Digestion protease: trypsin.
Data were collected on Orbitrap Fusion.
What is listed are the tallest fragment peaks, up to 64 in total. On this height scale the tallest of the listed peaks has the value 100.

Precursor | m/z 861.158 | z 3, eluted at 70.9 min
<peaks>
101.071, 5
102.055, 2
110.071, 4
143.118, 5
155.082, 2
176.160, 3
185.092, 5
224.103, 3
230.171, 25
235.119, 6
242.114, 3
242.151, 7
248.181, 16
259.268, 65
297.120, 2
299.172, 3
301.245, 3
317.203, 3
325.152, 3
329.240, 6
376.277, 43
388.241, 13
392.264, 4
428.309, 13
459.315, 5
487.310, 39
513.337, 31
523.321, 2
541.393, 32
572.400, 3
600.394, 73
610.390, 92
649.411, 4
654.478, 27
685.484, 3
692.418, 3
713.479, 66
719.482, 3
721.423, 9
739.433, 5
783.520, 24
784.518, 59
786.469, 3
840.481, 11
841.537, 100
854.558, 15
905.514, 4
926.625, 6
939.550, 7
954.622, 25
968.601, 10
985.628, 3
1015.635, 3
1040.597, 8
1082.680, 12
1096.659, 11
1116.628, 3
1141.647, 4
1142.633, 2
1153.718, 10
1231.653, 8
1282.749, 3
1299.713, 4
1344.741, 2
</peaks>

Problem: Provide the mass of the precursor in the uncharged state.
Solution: The calculation (m/z − 1.00728) × 3 returns 2580.452 Da.

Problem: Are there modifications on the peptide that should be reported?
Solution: Yes; a TMT 6/10/11-plex tag on the N-terminus and a TMT 6/10/11-plex tag on K21.

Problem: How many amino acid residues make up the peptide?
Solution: Its length is 21 residues.

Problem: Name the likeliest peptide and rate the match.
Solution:
  (+229.16)-SAVLLAGLQAEGTTTVTEPHK(+229.16) | 99%

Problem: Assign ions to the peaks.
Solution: 101.07: Imm-Q; 102.06: Imm-E; 110.07: Imm-H; 230.17: intact tag; 235.12: int PH; 242.15: int LQ; 299.17: int GLQ; 317.20: b(1); 376.28: y(1); 388.24: b(2); 459.32: a(3); 487.31: b(3); 513.34: y(2); 572.40: a(4); 600.39: b(4); 610.39: y(3); 685.48: a(5); 713.48: b(5); 721.42: y(4)-H2O; 739.43: y(4); 784.52: b(6); 840.48: y(5); 841.54: b(7); 926.63: a(8); 939.55: y(6); 954.62: b(8); 1040.60: y(7); 1082.68: b(9); 1141.65: y(8); 1153.72: b(10); 1299.71: y(10)